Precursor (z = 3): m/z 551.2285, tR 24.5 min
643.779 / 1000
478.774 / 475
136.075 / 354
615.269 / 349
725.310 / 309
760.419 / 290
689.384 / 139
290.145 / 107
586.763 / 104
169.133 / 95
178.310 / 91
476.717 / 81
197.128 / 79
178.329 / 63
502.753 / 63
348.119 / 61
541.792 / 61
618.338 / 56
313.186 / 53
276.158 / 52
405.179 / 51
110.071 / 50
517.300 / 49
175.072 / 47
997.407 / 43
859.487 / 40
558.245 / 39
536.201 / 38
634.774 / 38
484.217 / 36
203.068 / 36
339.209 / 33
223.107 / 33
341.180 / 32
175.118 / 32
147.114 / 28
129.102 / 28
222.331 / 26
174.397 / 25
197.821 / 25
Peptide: DSYGGGYGGGYGRDDR
Reliability: confident
Other possibilities: none
Formula: C68H94N22O27 | Error: -1.3 ppm | Bond coverage: 9 of 15 | Neutral mass: 1650.664 Da | Order taken from the database: D1-S2, G8-R13
Annotation: 136.075 imm Y | 175.072 a2 | 175.118 y1 | 203.068 b2 | 290.145 y2 | 348.119 b3-H2O | 405.179 y3 | 476.717 y9²⁺ | 558.245 y10²⁺ | 586.763 y11²⁺ | 615.269 y12²⁺ | 634.774 y13-H2O²⁺ | 643.779 y13²⁺ | 725.310 y14²⁺
Likely interfering peptide: GSPVAATPTATK, charge 2, m/z 550.80; its peaks: 147.114 y1 | 341.180 b4 | 517.300 y5 | 689.384 y7 | 760.419 y8 | 859.487 y9

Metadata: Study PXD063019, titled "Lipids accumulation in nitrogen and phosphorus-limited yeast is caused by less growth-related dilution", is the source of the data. The study covers Yarrowia lipolytica and Rhodotorula toruloides. Conditions of this sample: strain: IFO0880; material: cells; method: label-free data-dependent acquisition, Orbitrap Fusion Lumos. Protein digestion was performed with trypsin. Fragmented by HCD.